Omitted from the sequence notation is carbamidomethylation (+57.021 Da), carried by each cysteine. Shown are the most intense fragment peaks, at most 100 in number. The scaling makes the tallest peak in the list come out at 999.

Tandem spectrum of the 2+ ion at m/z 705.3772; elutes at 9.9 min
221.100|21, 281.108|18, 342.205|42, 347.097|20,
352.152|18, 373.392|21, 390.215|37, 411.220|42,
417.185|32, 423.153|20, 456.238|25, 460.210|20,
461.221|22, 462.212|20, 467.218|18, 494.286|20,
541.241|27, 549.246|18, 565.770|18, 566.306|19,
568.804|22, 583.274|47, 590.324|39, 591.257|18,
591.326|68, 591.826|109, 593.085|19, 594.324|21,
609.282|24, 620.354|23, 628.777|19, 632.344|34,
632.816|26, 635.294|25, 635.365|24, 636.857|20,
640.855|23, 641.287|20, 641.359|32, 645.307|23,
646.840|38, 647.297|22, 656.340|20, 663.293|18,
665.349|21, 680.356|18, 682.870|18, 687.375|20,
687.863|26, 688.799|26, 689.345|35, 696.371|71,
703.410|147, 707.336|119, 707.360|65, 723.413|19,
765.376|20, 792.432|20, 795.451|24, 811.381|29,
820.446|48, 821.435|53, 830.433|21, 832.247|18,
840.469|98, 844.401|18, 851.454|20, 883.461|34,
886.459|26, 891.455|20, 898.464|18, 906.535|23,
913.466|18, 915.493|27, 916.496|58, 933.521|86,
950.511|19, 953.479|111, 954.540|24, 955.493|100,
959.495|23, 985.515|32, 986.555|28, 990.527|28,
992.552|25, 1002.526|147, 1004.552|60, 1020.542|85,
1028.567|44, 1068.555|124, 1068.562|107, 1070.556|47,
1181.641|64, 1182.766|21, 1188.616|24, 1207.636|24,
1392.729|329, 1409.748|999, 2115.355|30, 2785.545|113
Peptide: unidentified
Neutral mass: 1408.740 Da

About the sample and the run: The sample was prepared from Mus musculus. Sample details: material: sperm; genotype: wild type; extract: urea lysate, trypsin digest. Digest: trypsin. Spectra were acquired on timsTOF Pro.